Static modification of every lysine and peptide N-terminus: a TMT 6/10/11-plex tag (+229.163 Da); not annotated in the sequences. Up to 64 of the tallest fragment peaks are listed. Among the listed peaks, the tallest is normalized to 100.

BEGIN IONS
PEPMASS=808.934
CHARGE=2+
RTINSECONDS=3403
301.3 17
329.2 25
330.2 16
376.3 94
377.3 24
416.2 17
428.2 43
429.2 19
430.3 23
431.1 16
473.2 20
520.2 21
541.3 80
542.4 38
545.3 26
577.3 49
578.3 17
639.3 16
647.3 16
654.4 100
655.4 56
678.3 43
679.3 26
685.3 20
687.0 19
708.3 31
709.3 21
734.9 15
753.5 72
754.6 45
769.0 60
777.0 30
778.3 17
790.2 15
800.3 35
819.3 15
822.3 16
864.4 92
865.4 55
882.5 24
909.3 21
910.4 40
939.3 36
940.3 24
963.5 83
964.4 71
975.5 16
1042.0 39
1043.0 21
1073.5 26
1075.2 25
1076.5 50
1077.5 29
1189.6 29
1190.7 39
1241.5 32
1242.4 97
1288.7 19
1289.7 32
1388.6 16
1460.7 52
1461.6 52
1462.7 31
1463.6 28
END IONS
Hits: {"GEEYLSAFDK": 0.90}
Modifications: only the fixed ones
Chemical formula: C68[13C]8H115N13[15N]2O23
Explained intensity: 13%
Backbone bonds with an ion: 4 of 9
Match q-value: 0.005
Source protein: Protein PRRC2B (PRRC2B, Q5JSZ5)
Species: Homo sapiens
Observed mass: 1615.853 Da
Fragment annotation:
ion	m/z
y_1 +K	376.3
y_6	909.3
b_2 +GE	416.2
b_3 +E	545.3
b_4 +Y	708.3
b_9	1241.5
y_2-H2O	473.2
prec-H2O++	800.3
y_1 isotope	377.3

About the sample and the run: The sample under study is from Homo sapiens. Sample conditions: strain: HEK293T; material: cells; extract: streptavidin pull-down of biotinylated proteins; mixed conditions: BioID2 alone, BioID2-polyGP, -polyGA, -polyPA, -polyGR, -polyPR, pools. Digestion was done with trypsin. Tandem mass spectra were obtained on Orbitrap Fusion Lumos by means of CID fragmentation. MS2 resolution: low (0.5 m/z tolerance).